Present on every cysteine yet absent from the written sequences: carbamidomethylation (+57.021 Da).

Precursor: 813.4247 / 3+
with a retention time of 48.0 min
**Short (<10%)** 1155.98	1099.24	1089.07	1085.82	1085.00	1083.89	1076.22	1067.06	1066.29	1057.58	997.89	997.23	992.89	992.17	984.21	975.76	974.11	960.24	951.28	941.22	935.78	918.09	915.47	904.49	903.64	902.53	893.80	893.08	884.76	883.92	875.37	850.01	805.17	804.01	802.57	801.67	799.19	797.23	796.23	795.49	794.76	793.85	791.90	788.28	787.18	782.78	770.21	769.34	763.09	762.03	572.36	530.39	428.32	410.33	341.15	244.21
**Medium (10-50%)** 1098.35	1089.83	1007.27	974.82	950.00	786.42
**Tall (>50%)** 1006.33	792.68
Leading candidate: LREQYPDRIMM[+15.9949]TFSIIPSPK
Reliability: weak
Not ruled out: LREQYPDRIM[+15.9949]MTFSIIPSPK, weak
Species: Trypanosoma brucei
Explained peaks, taking the likeliest candidate: y4 428.32, y18^2+ 1085.00, b7 902.53, b16^2+ 1006.33, b18^2+ 1098.35, y4-18 410.33, y18-18^2+ 1076.22, b18-18^2+ 1089.07, y13^2+ or b6-18 769.34, b7 isotope 903.64

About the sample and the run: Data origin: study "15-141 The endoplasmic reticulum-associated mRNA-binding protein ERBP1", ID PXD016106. This sample is of Trypanosoma brucei origin. Conditions of this sample: material: bloodstream-form cells, affinity-purified protein complexes; extract: tandem affinity purification eluate. Proteins were cut into peptides with trypsin. Instrument = LTQ Orbitrap; fragmentation = CID. MS2 resolution: low (0.5 m/z tolerance).